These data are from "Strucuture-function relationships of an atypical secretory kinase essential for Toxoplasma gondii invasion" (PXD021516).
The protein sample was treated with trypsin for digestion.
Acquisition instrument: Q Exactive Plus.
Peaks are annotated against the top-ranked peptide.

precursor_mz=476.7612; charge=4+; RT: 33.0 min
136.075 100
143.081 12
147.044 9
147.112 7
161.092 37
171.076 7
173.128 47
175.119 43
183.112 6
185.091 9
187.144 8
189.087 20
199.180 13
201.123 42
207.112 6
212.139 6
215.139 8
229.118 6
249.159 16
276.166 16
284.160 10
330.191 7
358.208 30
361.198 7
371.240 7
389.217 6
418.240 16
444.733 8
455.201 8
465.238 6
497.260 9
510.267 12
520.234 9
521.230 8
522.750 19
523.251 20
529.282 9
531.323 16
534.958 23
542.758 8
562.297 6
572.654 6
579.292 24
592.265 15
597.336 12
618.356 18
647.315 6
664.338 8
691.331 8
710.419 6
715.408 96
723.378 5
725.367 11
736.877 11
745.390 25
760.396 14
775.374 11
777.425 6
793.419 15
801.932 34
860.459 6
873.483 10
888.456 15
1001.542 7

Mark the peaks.
mz,ion
175.119,y(1)
418.240,y(3)
531.323,y(4)
618.356,y(5)
715.408,y(6)
358.208,y(6)++
745.390,y(12)++
497.260,y(12)+++
801.932,y(13)++
534.958,y(13)+++
572.654,y(14)+++
189.087,b(2)
736.877,y(12)-NH3++
793.419,y(13)-NH3++
171.076,b(2)-H2O
284.160,b(3)-H2O
161.092,a(2)
173.128,internal-SI-CO
183.112,internal-SI-H2O
185.091,internal-PS
187.144,internal-LT-CO
201.123,internal-SI
215.139,internal-LT
371.240,internal-LTR
136.075,imm. Y

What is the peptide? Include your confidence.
{"TSILTRPEYQPSIKDR": 0.99}

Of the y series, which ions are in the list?
y1, y3, y4, y5, y6, y12, y13 and y14.

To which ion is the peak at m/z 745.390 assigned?
m/z 745.390, ion y(12)++, the last 12 residues (TRPEYQPSIKDR), charge 2+.

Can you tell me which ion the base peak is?
That's imm. Y at m/z 136.075, in other words the immonium ion of tyrosine.